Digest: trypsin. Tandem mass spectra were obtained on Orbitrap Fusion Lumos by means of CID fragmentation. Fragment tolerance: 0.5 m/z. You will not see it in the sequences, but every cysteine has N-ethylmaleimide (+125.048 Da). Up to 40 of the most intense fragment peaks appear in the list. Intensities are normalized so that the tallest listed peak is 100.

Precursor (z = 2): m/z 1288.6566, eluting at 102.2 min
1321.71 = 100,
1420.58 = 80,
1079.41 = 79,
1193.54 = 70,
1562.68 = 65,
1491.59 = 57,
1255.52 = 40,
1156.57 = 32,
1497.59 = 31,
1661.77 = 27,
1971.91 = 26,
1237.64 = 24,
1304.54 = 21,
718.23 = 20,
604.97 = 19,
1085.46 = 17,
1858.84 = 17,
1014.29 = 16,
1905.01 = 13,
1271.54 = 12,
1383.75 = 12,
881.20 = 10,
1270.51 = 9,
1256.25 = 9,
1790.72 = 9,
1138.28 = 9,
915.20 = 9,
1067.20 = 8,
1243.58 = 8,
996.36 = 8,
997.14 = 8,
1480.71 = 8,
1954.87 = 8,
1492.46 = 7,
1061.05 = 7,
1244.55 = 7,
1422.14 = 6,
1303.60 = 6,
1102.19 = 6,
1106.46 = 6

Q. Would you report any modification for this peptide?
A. No, none.

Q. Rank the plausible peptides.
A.
- AAELSSLNEVAAVQNPTYITLDEK (secure)

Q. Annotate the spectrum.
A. y11 1321.71 | y12 1420.58 | y9 1079.41 | y10 1193.54 | y14 1562.68 | y13 1491.59 | b13 1255.52 | b12 1156.57 | b15 1497.59 | y15 1661.77 | b19 1971.91 | b13-H2O 1237.64 | y11-NH3 1304.54 | y6 718.23 | y5 604.97 | b11 1085.46 | b18 1858.84 | b10 1014.29 | y17 1905.01 | b14 1383.75 | y7 881.20 | y16 1790.72 | b12-H2O 1138.28 | b9 915.20 | b11-H2O 1067.20 | b10-H2O 996.36 | b15-NH3 1480.71 | b19-NH3 1954.87 | y13 isotope 1492.46 | y11-H2O 1303.60

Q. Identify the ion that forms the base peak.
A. The annotation at m/z 1321.71 is y11, which stands for the last 11 residues (QNPTYITLDEK), charge 1+.

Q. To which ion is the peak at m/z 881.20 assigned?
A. m/z 881.20 is identified as y7, representing the last 7 residues (YITLDEK), charge 1+.

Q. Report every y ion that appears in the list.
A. y5, y6, y7, y9, y10, y11, y12, y13, y14, y15, y16 and y17.

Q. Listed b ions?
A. b9, b10, b11, b12, b13, b14, b15, b18 and b19.